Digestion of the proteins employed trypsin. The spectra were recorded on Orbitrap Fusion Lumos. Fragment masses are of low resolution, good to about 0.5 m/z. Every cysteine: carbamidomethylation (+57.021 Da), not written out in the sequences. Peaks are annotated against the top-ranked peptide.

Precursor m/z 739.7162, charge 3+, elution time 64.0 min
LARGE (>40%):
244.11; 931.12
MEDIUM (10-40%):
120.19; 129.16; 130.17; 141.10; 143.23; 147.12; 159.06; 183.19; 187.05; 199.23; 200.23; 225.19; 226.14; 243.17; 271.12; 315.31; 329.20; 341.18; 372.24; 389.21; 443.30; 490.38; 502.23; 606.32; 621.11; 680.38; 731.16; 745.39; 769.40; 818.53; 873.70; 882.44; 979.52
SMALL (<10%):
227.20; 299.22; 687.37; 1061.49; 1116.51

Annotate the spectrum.
129.16 y1-H2O+ | 147.12 y1+ | 159.06 a2+ | 187.05 b2+ | 226.14 b3-H2O+ | 244.11 b3+ | 315.31 y3+ | 329.20 a4+ | 372.24 y4+ | 443.30 y5+ | 490.38 y9++ | 606.32 y6+ | 621.11 y16+++ | 680.38 y12++ | 745.39 b7+ | 769.40 y7+ | 818.53 y14++ | 873.70 y15-H2O++ | 882.44 y8+ | 931.12 y16++ | 979.52 y9+ | 1116.51 y10+

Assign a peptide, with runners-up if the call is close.
GEGLPQYIKDHPIYYAGPAK
Probability correct: 99%

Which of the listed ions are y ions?
y1, y3, y4, y5, y6, y7, y8, y9, y10, y12, y14 and y16.

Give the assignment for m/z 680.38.
m/z 680.38 is identified as y12++, representing the last 12 residues (KDHPIYYAGPAK), charge 2+.

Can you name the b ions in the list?
b2, b3 and b7.